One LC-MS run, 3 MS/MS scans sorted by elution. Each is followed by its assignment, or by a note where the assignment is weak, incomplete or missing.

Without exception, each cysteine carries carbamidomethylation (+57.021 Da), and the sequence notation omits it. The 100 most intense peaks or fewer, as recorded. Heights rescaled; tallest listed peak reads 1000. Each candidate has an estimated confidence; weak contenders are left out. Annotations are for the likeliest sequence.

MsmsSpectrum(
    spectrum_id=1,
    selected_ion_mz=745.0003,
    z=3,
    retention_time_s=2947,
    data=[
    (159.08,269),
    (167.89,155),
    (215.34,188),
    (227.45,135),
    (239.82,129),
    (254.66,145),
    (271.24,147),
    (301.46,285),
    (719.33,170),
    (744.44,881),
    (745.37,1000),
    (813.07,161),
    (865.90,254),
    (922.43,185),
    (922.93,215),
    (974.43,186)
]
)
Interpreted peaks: 719.33 -> y6+ | 974.43 -> y9+ | 865.90 -> y15++ | 922.43 -> y16++ | 159.08 -> b2+ | 922.93 -> y16++ isotope
Interpretation: TGACLCRPNTQGPTCSEPAR
Probability correct: 90%
Elemental formula: C87H145N31O32S3
Theoretical neutral mass: 2231.9834 Da
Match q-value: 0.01

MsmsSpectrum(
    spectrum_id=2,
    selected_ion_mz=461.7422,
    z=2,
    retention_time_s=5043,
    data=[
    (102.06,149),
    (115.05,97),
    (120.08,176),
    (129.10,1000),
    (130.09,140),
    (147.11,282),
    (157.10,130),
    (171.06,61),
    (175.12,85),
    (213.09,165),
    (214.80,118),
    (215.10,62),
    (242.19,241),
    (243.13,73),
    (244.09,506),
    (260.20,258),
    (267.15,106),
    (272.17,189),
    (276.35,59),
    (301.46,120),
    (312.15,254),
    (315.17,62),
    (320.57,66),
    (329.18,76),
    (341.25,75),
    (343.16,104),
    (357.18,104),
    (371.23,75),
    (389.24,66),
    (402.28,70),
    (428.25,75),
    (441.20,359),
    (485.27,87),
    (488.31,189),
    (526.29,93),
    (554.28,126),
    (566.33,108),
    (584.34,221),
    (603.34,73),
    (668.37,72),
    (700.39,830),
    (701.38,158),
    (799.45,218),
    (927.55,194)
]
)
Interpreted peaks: nothing assigned
Interpretation: unknown

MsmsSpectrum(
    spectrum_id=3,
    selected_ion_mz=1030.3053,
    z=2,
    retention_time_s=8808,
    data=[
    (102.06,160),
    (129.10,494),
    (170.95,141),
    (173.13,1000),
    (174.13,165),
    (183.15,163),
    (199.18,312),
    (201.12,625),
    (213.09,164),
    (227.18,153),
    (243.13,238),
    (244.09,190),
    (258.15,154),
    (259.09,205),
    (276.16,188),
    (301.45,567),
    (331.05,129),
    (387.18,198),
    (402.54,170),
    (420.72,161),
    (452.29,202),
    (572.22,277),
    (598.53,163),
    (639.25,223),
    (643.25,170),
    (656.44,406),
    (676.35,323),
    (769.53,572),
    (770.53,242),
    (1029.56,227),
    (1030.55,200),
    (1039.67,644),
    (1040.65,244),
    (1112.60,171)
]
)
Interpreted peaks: nothing assigned
Interpretation: none found

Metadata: Origin (species): Sus scrofa domesticus. The digestion used trypsin. Note that the data were acquired on Q Exactive HF with HCD fragmentation.